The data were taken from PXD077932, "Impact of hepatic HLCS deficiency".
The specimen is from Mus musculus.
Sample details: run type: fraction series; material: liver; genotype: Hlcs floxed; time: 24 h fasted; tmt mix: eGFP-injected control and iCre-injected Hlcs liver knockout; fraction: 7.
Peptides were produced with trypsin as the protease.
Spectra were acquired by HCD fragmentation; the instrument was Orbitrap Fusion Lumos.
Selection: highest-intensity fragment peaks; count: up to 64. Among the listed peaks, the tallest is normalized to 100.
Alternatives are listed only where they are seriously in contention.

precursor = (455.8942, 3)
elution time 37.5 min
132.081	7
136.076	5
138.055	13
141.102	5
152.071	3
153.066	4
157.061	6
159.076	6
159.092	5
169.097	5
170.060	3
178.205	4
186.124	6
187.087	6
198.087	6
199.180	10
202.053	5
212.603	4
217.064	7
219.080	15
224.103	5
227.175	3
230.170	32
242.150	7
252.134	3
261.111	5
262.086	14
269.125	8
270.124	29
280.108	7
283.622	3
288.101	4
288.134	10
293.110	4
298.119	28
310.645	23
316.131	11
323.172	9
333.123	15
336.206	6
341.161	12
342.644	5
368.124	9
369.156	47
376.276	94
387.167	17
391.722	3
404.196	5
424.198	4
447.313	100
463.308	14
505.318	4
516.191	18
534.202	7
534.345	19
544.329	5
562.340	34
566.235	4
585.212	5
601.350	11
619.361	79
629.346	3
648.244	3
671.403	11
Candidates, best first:
* EWAM(+15.99)NVGDAK(+229.16): secure, 99%
PTMs: oxidation on M4 and a TMT 6/10/11-plex tag on K10 | Molecular formula: C56[13C]4H93N14[15N]O19S | Theoretical neutral mass: 1364.6597 Da | Precursor mass error: +0.8 ppm | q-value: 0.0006 | Protein: Catechol O-methyltransferase (Comt, O88587) | Location: 80-89 | Stretches of unproven order: E1-W2
Ion assignments: y1 at 376.276, y2 at 447.313, y3 at 562.340, y4 at 619.361, b2 at 316.131, b3 at 387.167, b4 at 534.202, b5 at 648.244, y3-18 at 544.329, y4-18 at 601.350, b2-18 at 298.119, b3-18 at 369.156, b4-18 at 516.191, a2 at 288.134, internal AM(+15.99) at 219.080, internal M(+15.99)N at 262.086, internal AM(+15.99)N at 333.123, imm. W at 159.092, cleaved tag at 230.170